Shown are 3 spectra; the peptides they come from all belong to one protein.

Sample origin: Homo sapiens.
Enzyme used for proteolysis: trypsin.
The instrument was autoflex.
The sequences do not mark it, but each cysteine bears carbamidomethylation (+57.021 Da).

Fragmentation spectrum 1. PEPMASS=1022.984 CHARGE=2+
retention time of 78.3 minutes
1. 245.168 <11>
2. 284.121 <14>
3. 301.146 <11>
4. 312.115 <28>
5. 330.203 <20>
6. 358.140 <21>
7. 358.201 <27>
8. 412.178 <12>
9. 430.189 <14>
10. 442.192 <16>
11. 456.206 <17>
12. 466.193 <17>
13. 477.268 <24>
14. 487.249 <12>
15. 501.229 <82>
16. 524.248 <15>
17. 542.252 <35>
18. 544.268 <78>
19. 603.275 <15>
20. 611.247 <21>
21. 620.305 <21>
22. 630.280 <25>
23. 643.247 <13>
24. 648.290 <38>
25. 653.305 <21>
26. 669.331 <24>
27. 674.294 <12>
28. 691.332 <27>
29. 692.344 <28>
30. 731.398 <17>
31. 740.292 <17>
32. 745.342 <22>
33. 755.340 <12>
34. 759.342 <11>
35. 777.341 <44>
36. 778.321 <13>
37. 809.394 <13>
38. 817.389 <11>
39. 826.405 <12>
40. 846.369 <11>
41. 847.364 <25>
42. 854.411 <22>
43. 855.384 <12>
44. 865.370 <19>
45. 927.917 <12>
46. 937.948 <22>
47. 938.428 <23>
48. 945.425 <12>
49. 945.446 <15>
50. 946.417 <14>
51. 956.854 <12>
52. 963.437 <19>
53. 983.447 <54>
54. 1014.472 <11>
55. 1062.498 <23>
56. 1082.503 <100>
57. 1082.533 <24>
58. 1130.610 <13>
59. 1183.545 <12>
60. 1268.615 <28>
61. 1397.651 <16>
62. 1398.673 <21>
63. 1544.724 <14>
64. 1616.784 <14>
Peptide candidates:
  TAQEAFESVVEYFGENPK - very strong
Fragment matches: {"y3": 358.20, "y4": 487.25, "y5": 544.27, "y6": 691.33, "y7": 854.41, "y8": 983.45, "y9": 1082.50, "y11": 1268.62, "y12": 1397.65, "y13": 1544.72, "b3": 301.15, "b4": 430.19, "b5": 501.23, "b6": 648.29, "b7": 777.34, "b9": 963.44, "b10": 1062.50, "y16-H2O²⁺": 927.92, "b3-NH3": 284.12, "b4-H2O": 412.18, "b6-H2O": 630.28, "b7-H2O": 759.34, "b8-H2O": 846.37, "b8-NH3": 847.36, "b9-H2O": 945.43, "b9-NH3": 946.42, "a6": 620.31, "precursor-NH3²⁺": 1014.47}

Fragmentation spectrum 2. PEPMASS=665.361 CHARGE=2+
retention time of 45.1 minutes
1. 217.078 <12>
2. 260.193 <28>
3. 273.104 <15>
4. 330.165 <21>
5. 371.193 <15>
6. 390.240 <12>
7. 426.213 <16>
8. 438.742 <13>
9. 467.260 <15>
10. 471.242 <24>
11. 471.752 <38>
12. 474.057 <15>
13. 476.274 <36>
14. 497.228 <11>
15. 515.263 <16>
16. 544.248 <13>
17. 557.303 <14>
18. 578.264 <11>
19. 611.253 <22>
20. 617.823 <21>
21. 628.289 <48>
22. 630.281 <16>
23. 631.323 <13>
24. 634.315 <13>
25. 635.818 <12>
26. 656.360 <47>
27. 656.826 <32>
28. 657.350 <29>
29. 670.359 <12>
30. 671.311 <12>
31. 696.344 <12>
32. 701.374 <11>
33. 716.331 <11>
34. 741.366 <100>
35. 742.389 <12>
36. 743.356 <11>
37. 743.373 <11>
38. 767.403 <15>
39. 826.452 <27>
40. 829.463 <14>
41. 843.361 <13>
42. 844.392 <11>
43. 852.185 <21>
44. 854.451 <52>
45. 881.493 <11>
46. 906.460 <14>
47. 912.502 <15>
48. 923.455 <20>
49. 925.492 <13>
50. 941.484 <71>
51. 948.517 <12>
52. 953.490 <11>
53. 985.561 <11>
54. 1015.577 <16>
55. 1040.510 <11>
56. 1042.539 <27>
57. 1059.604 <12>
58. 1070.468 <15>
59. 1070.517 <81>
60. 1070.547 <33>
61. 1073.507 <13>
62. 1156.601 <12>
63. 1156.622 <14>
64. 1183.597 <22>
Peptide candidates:
  RPQMDLISELK - very strong
Fragment matches: {"y2": 260.19, "y4": 476.27, "y8": 948.52, "b5": 628.29, "b6": 741.37, "b6²⁺": 371.19, "b7": 854.45, "b8": 941.48, "b8²⁺": 471.24, "b9": 1070.52, "b10": 1183.60, "y10-NH3": 1156.60, "b5-NH3": 611.25, "b8-H2O": 923.46, "a7": 826.45, "precursor-H2O²⁺": 656.36, "ISE internal": 330.17}

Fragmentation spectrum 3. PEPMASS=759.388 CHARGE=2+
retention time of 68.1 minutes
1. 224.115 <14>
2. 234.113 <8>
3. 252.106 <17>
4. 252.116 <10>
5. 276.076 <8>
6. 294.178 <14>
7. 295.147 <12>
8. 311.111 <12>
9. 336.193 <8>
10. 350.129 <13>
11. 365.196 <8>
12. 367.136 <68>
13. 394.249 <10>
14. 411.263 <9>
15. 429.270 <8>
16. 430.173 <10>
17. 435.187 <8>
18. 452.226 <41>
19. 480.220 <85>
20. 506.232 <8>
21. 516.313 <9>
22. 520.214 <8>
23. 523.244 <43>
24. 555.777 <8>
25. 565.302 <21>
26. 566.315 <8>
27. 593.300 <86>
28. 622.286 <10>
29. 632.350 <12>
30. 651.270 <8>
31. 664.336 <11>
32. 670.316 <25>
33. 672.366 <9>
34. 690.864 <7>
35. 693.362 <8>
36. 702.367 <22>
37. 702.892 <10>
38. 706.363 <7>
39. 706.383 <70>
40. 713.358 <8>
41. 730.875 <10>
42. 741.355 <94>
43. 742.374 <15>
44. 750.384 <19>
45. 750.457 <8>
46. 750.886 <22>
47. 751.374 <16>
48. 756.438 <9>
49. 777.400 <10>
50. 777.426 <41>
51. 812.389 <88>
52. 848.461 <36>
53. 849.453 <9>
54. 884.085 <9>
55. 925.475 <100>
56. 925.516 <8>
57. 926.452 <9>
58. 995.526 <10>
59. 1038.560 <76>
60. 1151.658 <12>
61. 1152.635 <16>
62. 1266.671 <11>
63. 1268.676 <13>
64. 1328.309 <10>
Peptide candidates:
  GGHDIILAAFDNFK - very strong
Fragment matches: {"y2": 294.18, "y4": 523.24, "y5": 670.32, "y6": 741.36, "y7": 812.39, "y8": 925.48, "y9": 1038.56, "y10": 1151.66, "y11": 1266.67, "y12²⁺": 702.37, "y13²⁺": 730.88, "b3": 252.11, "b4": 367.14, "b5": 480.22, "b6": 593.30, "b7": 706.38, "b8": 777.43, "b9": 848.46, "b10": 995.53, "b11²⁺": 555.78, "y4-NH3": 506.23, "y12-H2O²⁺": 693.36, "a3": 224.12, "a5": 452.23, "precursor-H2O²⁺": 750.38, "precursor-NH3²⁺": 750.89}

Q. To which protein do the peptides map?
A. Formin-like protein 1 (FMNL1, O95466).

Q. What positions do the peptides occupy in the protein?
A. GGHDIILAAFDNFK (284-297), TAQEAFESVVEYFGENPK (962-979), RPQMDLISELK (1037-1047).

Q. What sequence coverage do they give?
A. Of 1100 residues, they cover 43 (4%).